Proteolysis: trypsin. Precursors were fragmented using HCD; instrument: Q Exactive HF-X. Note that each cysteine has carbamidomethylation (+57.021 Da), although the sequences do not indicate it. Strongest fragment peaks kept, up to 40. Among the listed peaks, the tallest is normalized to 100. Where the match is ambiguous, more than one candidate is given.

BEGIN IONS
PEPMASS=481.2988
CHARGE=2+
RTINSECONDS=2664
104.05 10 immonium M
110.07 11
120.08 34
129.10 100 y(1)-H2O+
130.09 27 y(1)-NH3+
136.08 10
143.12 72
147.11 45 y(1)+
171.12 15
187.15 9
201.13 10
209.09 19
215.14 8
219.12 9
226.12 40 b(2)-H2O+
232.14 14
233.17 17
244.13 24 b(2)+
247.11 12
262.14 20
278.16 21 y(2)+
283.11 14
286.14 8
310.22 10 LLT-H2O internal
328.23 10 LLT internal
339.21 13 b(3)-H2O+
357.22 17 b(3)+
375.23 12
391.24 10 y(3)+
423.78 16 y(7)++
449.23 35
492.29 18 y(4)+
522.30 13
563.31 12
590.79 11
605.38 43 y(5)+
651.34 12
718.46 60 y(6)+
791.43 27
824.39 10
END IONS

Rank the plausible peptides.
DKLLTLMK, 99%
Likely also present: GIDISTLDK (2+), giving b(2)+ (171.12), y(2)+ (262.14), b(3)+ (286.14), y(3)+ (375.23), y(5)+ (563.31), y(7)+ (791.43)